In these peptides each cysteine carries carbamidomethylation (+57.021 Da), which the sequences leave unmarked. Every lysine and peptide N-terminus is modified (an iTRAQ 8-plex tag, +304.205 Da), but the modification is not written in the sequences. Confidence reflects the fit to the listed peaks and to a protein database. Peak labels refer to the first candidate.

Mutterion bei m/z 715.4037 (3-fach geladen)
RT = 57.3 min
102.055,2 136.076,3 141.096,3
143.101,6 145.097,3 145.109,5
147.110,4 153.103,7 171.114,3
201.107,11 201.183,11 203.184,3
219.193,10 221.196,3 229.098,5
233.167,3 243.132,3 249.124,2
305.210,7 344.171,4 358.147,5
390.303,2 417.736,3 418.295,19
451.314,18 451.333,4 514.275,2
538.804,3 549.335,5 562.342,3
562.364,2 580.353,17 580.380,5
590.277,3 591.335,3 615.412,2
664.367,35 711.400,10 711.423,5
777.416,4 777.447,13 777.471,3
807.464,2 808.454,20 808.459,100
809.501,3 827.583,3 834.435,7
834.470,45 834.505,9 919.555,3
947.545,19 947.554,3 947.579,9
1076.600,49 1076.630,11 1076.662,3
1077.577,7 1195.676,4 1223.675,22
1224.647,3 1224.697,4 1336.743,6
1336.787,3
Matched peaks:
451.314,y1 +K
580.353,y2 +E
711.400,y3 +M
808.454,y4 +P
418.295,b1 +L
549.335,b2 +M
664.367,b3 +D
777.447,b4 +L
834.470,b5 +G
947.554,b6 +L
1076.600,b7 +E
1223.675,b8 +F
1336.743,b9 +I
562.342,y2-H2O
390.303,a1
919.555,a6
1195.676,a8
171.114,int. LG
201.107,int. PM-CO
229.098,int. PM
243.132,int. LE
102.055,imm. E
305.210,tag ion
Peptide call: LMDLGLEFIPMEK
Posterior probability: 99%
Mods: only the fixed ones
Elemental formula: C84[13C]14H162N20[15N]2O26S2
Calculated monoisotopic mass: 2143.1882 Da
Precursor mass error: +0.5 ppm
Explained intensity: 51%
Residues whose order the peaks leave open: none

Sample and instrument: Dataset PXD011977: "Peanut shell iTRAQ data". Species: Arachis hypogaea. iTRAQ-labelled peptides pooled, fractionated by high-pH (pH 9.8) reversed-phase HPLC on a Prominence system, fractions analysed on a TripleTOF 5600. The sample: run type: fraction series; material: shell; extract: high-pH reversed-phase peptide fraction; itraq channels: mixed treatment conditions. The proteins had been digested by trypsin. MS used: TripleTOF 5600.